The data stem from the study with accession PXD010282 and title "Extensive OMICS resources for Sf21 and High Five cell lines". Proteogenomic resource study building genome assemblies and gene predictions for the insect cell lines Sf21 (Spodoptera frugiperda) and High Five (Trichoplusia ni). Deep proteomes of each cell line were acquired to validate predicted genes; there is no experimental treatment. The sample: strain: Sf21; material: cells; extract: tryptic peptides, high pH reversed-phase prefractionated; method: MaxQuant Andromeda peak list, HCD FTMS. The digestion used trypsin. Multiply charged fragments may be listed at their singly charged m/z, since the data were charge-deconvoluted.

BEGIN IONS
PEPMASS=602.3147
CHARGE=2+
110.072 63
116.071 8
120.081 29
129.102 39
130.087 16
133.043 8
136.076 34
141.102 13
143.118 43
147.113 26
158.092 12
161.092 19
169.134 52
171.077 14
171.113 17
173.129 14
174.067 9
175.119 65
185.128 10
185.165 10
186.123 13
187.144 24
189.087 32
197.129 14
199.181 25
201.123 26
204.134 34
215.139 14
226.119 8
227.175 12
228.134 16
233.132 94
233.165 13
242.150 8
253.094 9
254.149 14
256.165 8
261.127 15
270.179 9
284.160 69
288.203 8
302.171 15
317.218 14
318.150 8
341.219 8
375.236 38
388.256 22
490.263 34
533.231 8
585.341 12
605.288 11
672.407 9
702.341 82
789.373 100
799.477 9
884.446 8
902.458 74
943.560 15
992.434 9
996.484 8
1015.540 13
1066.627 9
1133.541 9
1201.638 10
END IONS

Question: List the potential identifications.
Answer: TSILSPDDSLR, probability 99%

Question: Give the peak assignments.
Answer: y1 175.119 | y2 288.203 | y3 375.236 | y4 490.263 | y5 605.288 | y6 702.341 | y7 789.373 | y8 902.458 | y9 1015.540 | b2 189.087 | b3 302.171 | y1-NH3 158.092 | y8-H2O 884.446 | b2-H2O 171.077 | b3-H2O 284.160 | a2 161.092

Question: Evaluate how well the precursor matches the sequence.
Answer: Error in ppm: +0.5 (calculated m/z 602.3144).